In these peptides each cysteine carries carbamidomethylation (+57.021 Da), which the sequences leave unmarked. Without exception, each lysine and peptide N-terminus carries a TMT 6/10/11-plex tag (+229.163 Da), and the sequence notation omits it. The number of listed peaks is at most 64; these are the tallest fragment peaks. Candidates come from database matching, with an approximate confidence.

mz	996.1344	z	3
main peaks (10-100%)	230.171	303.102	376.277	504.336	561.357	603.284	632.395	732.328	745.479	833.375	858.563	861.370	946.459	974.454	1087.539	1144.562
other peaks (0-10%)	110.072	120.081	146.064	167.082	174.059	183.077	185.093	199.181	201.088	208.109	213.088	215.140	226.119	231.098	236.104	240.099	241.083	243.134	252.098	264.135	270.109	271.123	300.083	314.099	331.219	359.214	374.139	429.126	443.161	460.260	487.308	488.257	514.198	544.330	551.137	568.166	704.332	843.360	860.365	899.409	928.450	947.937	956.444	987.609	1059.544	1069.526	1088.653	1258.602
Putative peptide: EEDEELLGNNDS(ph)DETELLAGQK
Posterior probability: 90%
Other possibilities: EEDEELLGNNDSDET(ph)ELLAGQK, 5%
Positional isomers that this scan does not fully resolve.
Molecular formula: C115[13C]8H199N28[15N]2O53P | Monoisotopic mass: 2985.3745 Da | Error: +2.3 ppm | Protein match: Protein YIPF1 (Yipf1, Q91VU1) | Taxon: Mus musculus
Peak annotations (first sequence): 376.277 [y1], 504.336 [y2], 561.357 [y3], 632.395 [y4], 745.479 [y5], 858.563 [y6], 987.609 [y7], 1088.653 [y8], 359.214 [b1], 488.257 [b2], 603.284 [b3], 732.328 [b4], 861.370 [b5], 974.454 [b6], 1087.539 [b7], 1144.562 [b8], 1258.602 [b9], 487.308 [y2-NH3], 544.330 [y3-NH3], 843.360 [b5-H2O], 956.444 [b6-H2O], 1069.526 [b7-H2O], 331.219 [a1], 460.260 [a2], 704.332 [a4], 833.375 [a5], 946.459 [a6], 1059.544 [a7], 213.088 [internal-ET-H2O], 215.140 [internal-EL-CO], 231.098 [internal-ET], 243.134 [internal-EL], 230.171 [cleaved tag]

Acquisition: Material from Mus musculus was analysed. Experimental condition: strain: C57BL/6J; material: pancreatic islets.